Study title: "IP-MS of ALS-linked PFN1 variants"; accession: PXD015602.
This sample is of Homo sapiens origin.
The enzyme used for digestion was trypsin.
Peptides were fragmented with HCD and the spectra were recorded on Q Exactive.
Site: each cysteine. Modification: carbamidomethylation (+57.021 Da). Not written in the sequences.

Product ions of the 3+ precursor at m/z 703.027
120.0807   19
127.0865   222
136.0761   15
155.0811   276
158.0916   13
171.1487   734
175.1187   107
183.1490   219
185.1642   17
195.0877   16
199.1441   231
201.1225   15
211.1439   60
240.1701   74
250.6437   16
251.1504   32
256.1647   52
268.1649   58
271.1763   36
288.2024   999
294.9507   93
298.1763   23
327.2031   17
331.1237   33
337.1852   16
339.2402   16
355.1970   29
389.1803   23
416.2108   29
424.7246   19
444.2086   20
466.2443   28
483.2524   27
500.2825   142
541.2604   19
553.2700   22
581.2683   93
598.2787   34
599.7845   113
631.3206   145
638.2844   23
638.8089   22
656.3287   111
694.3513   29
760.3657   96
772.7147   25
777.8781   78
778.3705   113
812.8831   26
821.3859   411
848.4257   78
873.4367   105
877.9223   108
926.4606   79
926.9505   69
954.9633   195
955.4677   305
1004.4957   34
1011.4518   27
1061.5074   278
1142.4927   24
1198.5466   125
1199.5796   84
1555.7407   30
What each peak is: 127.09: int(GP-CO), 155.08: int(GP), 158.09: y1-NH3, 171.15: a2, 175.12: y1, 183.15: int(PI-CO), 195.09: int(HG), 199.14: b2, 201.12: int(IS), 211.14: int(PI), 250.64: y4++, 251.15: int(LH), 256.16: b3, 268.16: int(GPI), 271.18: y2-NH3, 288.20: y2, 298.18: int(PIS), 331.12: int(SGAD), 355.20: int(GPIS), 483.25: y4-NH3, 500.28: y4, 541.26: int(PISGAD), 599.78: y10++, 631.32: y5, 656.33: y11++, 760.37: y6, 777.88: y14++, 812.88: y15-NH3++, 821.39: y15++, 873.44: y7, 877.92: y16++, 926.46: y17++, 954.96: y18++, 955.47: y18++ isotope, 1004.50: y8, 1061.51: y9
ID: VVGPISGADLHGMLEMPDLR
Probability correct: 99%
PTMs: none
Chemical formula: C91H151N25O28S2
Theoretical neutral mass: 2106.0602 Da
Matched intensity: 82%
Cleavages seen: 15 of 19
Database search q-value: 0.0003
Observed mass: 2106.059 Da